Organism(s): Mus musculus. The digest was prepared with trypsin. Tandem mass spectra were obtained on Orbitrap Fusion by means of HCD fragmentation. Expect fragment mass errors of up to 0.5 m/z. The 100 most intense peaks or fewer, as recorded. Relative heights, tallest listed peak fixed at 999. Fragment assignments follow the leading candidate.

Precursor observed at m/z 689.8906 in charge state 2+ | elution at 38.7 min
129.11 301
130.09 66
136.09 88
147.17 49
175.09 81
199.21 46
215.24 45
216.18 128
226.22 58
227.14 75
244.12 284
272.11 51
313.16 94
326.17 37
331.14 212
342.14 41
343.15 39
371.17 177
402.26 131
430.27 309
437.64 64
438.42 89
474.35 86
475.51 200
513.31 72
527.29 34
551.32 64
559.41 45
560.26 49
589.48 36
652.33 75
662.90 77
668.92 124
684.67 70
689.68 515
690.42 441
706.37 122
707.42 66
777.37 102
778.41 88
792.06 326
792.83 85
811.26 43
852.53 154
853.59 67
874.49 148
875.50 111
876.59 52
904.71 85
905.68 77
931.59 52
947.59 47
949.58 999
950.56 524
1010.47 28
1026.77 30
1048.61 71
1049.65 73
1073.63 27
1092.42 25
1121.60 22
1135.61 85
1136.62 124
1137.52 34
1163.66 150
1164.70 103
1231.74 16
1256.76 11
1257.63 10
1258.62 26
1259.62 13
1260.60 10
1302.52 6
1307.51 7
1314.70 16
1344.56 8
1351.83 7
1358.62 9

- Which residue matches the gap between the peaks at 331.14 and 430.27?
  For a gap of 99.13, the match is valine (V), with residue mass 99.07.

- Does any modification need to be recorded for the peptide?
  No, there is none to report.

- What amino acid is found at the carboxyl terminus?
  K, lysine.

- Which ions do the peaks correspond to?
  147.17 y1
244.12 y2
551.32 y5
852.53 y8
949.58 y9
475.51 y9^2+
1048.61 y10
1163.66 y11
216.18 b2
331.14 b3
430.27 b4
527.29 b5
1135.61 b11
129.11 y1-H2O
226.22 y2-H2O
227.14 y2-NH3
931.59 y9-H2O
199.21 b2-NH3
313.16 b3-H2O
402.26 a4
853.59 y8 13C
950.56 y9 13C
1164.70 y11 13C

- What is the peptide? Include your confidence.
  SKDVPPFGPPIPK (prob. 0.99)

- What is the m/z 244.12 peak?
  The peak at m/z 244.12 is y2: the last 2 residues (PK), charge 1+.

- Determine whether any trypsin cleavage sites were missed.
  Yes: after K2 (1 in all).